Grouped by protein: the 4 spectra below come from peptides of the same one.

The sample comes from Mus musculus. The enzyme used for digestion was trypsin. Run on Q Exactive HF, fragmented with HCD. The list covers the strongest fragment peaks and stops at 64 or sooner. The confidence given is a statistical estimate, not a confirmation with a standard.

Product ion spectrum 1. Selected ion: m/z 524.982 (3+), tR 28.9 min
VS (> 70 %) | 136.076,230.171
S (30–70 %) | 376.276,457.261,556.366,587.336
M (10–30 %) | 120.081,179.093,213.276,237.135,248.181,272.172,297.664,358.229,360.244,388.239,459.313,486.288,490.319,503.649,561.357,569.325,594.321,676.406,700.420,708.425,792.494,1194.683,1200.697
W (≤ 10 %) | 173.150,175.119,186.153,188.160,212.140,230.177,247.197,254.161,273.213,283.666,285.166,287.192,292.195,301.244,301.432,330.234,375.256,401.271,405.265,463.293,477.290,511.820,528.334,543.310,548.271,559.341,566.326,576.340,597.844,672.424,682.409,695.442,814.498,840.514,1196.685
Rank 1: (tmt)-QQTLPRPM(ox)K(tmt)
Chance of being right: 99%
What each peak is: tag ion at 230.17, a1 at 330.23, b1 at 358.23, y1 at 376.28, y2-CH4SO at 459.31, b6(2+) at 477.29, b2 at 486.29, precursor-CH4SO(3+) at 503.65, y3-CH4SO at 556.37, a3 at 559.34, b3-H2O at 569.33, b3 at 587.34, a4 at 672.42, b4-H2O at 682.41, b4 at 700.42

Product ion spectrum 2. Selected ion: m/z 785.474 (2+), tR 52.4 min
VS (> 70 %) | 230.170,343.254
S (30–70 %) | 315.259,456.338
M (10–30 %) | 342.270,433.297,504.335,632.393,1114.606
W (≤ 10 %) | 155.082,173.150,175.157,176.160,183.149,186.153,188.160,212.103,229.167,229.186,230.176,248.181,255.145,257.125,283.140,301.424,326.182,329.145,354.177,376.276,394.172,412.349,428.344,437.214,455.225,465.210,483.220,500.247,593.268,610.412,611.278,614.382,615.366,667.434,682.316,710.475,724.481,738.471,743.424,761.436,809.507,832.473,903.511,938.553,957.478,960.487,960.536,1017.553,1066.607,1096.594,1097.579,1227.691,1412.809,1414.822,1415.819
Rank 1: (tmt)-ILPGGAAEQAGK(tmt)
Chance of being right: 99%
What each peak is: internal-PG at 155.08, internal-PGG at 212.10, tag ion at 230.17, internal-QAG at 257.13, internal-PGGA at 283.14, a1 at 315.26, internal-AEQ at 329.15, b1 at 343.25, internal-PGGAA at 354.18, y1 at 376.28, a2 at 428.34, y2 at 433.30, b2 at 456.34, internal-PGGAAE at 483.22, y3 at 504.34, b4 at 610.41, y4-H2O at 614.38, y4-NH3 at 615.37, y4 at 632.39, b5 at 667.43, a6 at 710.48, b6 at 738.47, y5-H2O at 743.42, y5 at 761.44, b7 at 809.51, y6 at 832.47, y7 at 903.51, b8 at 938.55, y8 at 960.54, y9 at 1017.55, b9 at 1066.61, y10-H2O at 1096.59, y10-NH3 at 1097.58, y10 at 1114.61, y11 at 1227.69

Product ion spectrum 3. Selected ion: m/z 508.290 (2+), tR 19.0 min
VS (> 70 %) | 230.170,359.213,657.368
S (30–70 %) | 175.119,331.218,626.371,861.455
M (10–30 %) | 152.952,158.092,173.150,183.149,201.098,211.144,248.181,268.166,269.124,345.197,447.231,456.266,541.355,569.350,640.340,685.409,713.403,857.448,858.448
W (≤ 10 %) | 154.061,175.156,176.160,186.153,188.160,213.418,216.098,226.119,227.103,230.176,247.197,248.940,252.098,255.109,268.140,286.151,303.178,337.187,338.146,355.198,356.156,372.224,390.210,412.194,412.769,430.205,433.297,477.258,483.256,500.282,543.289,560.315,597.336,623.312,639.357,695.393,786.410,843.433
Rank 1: (tmt)-EPLGSQR
Chance of being right: 99%
What each peak is: y1-NH3 at 158.09, y1 at 175.12, internal-PL-CO at 183.15, internal-PL at 211.14, internal-SQ at 216.10, tag ion at 230.17, internal-PLG at 268.17, y2-NH3 at 286.15, y2 at 303.18, a1 at 331.22, internal-PLGS at 355.20, b1 at 359.21, y3 at 390.21, y4-NH3 at 430.21, y4 at 447.23, b2 at 456.27, internal-PLGSQ at 483.26, a3 at 541.36, y5-NH3 at 543.29, y5 at 560.32, b3 at 569.35, b4 at 626.37, y6-H2O at 639.36, y6-NH3 at 640.34, y6 at 657.37, a5 at 685.41, b5-H2O at 695.39, b5 at 713.40

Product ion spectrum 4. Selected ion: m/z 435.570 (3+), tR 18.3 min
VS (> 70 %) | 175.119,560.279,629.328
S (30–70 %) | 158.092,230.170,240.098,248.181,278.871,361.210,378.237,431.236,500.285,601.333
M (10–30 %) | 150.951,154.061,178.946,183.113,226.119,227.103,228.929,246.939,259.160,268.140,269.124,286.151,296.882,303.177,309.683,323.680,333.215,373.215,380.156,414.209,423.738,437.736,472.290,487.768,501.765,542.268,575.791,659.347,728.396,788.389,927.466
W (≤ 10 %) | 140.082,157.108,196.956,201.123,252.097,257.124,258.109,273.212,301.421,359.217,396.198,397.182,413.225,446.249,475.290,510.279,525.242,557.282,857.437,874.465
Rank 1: (tmt)-MREVEQQR
Chance of being right: 99%
What each peak is: y1-H2O at 157.11, y1-NH3 at 158.09, y1 at 175.12, tag ion at 230.17, internal-EQ-H2O at 240.10, internal-QQ at 257.12, internal-EQ at 258.11, b2(2+) at 259.16, y2-NH3 at 286.15, y2 at 303.18, b3(2+) at 323.68, a1 at 333.22, b1 at 361.21, b4(2+) at 373.22, y3-H2O at 413.23, y3-NH3 at 414.21, y3 at 431.24, b5(2+) at 437.74, b2-NH3 at 500.29, b6(2+) at 501.77, y4-H2O at 542.27, b7-NH3(2+) at 557.28, y4 at 560.28, b3-NH3 at 629.33, y5 at 659.35, b4-NH3 at 728.40, y6 at 788.39, b5-NH3 at 857.44, b5 at 874.47, y7-NH3 at 927.47

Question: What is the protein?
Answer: Protein bassoon (Bsn, O88737).